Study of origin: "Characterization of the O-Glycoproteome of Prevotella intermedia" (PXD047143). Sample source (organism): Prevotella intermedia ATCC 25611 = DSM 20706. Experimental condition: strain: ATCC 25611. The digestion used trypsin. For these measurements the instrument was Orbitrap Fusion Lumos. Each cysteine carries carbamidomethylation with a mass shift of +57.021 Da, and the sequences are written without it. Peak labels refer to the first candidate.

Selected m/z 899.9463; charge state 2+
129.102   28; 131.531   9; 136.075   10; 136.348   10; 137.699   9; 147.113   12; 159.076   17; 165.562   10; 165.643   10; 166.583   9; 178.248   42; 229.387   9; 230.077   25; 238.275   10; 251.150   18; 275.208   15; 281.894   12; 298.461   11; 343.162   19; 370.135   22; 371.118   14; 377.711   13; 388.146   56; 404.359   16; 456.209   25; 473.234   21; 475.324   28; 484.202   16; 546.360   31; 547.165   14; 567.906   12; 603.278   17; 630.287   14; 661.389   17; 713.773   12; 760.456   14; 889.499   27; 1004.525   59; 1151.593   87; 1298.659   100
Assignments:
147.113 → y1
275.208 → y2
475.324 → y4
546.360 → y5
661.389 → y6
760.456 → y7
889.499 → y8
1004.525 → y9
1151.593 → y10
1298.659 → y11
159.076 → b2
388.146 → b4
129.102 → y1-H2O
370.135 → b4-H2O
371.118 → b4-NH3
484.202 → b5-NH3
630.287 → b6-H2O
230.077 → int ND
343.162 → int NDL
Interpretation: GTNDLFFDEVDASIKK (high, 99%)
Chemical formula: C80H123N19O28; Precursor error: -0.2 ppm; Bond coverage: 12 of 15; Observed mass: 1797.878 Da; Specificity: one end was not made by the enzyme; Order not fixed by the main ion series: G1-T2, N3-D4, S13-I14